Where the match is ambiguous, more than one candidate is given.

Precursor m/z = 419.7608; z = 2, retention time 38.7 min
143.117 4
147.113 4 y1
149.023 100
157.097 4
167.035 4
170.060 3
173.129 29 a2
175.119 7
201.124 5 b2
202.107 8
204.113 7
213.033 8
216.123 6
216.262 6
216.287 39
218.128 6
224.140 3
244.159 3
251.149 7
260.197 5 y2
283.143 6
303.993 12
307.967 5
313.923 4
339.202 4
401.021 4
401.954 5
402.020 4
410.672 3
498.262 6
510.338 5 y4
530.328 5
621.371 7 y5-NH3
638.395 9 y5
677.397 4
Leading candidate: SLQLHLK (strong, 90%)
Chemical formula: C38H67N11O10 | Mass error: -0.2 ppm | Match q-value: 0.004 | Protein match: Vezatin isoform X1 (vezt, A0AC58J4S9) | Precursor neutral mass: 837.507 Da | Stretches of unproven order: S1-L2, L4-H5

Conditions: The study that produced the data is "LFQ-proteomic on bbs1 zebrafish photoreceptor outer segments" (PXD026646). The specimen is from Danio rerio. Conditions of this sample: material: photoreceptor outer segments (retina); genotype: bbs1 knockout; time: adult, 5 months; extract: sucrose gradient enriched outer segments. The proteins had been digested by trypsin. Run on Q Exactive HF, fragmented with HCD.